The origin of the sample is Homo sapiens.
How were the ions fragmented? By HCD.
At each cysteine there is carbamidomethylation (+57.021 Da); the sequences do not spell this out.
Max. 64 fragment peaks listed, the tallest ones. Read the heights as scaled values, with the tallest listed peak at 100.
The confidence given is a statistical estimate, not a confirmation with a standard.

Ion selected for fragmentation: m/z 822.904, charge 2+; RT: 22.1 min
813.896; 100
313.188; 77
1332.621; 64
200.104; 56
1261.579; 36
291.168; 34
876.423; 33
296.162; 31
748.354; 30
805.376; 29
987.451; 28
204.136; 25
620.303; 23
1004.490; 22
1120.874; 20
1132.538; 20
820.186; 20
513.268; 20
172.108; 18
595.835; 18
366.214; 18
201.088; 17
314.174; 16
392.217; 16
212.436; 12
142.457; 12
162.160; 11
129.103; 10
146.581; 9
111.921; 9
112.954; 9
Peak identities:
129.103 → y1-18
172.108 → a2
200.104 → b2
201.088 → int AE
204.136 → y2
291.168 → y3
296.162 → b3-17
313.188 → b3
314.174 → int LAE
366.214 → b4-18
392.217 → y4
513.268 → b5
620.303 → y6
748.354 → y7
813.896 → prec-18(2+)
876.423 → y8
987.451 → y9-17
1004.490 → y9
1132.538 → y10
1261.579 → y11
1332.621 → y12
Interpretation: QALAEQQQQNNTSGK
Confidence: 0.99
Next best: none found
Modified residues: none
Calculated monoisotopic mass: 1643.7863 Da
Bond coverage: 11 of 14
From protein: Mediator of RNA polymerase II transcription subunit 31 (MED31, Q9Y3C7)
Location: 117-131
Organism: Homo sapiens